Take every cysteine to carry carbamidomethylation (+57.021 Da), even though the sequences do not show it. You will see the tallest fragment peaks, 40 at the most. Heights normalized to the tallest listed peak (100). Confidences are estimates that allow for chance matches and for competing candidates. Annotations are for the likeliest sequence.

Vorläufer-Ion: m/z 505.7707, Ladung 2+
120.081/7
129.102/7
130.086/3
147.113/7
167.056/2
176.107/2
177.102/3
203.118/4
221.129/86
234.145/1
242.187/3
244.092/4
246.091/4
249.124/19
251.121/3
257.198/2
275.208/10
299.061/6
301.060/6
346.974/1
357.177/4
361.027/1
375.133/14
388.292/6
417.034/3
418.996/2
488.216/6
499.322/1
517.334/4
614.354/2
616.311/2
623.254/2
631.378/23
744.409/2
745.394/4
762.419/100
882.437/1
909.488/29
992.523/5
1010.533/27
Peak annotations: [(147.11, "y1 +K"), (275.21, "y2 +K"), (388.29, "y3 +L"), (517.33, "y4 +E"), (631.38, "y5 +N"), (762.42, "y6 +M"), (909.49, "y7 +F"), (249.12, "b2 +TF"), (623.25, "b5 +MNE"), (129.10, "y1-H2O"), (130.09, "y1-NH3"), (257.20, "y2-H2O"), (499.32, "y4-H2O"), (614.35, "y5-NH3"), (744.41, "y6-H2O"), (745.39, "y6-NH3"), (221.13, "a2"), (1010.53, "precursor"), (242.19, "internal LK"), (244.09, "internal NE"), (246.09, "internal MN"), (357.18, "internal NEL"), (375.13, "internal MNE"), (488.22, "internal MNEL"), (120.08, "F immonium")]
Suggested sequence: TFMNELKK
Assignment confidence: 99%
Calculated monoisotopic mass: 1009.5267 Da; Precursor error: +0.2 ppm; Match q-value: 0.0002; From protein: Thioredoxin domain-containing protein 17 (LOC113508756, A0A7E5X5B1); Protein positions: 55-62; Order taken from the database: none

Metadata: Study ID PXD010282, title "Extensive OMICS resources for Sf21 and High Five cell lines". Species listed for the study: Spodoptera frugiperda and Trichoplusia ni. Conditions of this sample: strain: High Five; material: cells; extract: tryptic peptides, high pH reversed-phase prefractionated; method: MaxQuant Andromeda peak list, HCD FTMS. Protein digestion was performed with trypsin. These are deconvoluted peaks, so an ion of higher charge, the precursor included, can appear at its 1+ m/z.